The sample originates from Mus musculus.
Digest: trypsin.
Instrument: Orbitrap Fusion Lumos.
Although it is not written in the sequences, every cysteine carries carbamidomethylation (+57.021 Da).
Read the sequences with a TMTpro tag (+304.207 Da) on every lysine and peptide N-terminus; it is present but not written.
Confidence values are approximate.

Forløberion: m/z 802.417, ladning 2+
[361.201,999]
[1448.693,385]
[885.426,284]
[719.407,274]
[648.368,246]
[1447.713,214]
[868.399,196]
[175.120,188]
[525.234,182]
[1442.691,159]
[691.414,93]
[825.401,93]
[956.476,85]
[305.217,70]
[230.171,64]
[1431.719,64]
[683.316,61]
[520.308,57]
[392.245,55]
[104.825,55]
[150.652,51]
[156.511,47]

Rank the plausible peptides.
  SQQAPPNTDWR [0.99]

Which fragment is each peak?
- y1, 175.120
- cleaved tag, 305.217
- y2, 361.201
- b1, 392.245
- b2, 520.308
- int PPNTD, 525.234
- b3, 648.368
- a4, 691.414
- b4, 719.407
- y7-NH3, 868.399
- y7, 885.426

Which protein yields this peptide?
Protocadherin gamma-C5 (Pcdhgc5, Q91XW9), residues 819 to 829; the same sequence is also encoded elsewhere (other genes: 2).

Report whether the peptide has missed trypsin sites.
None were missed.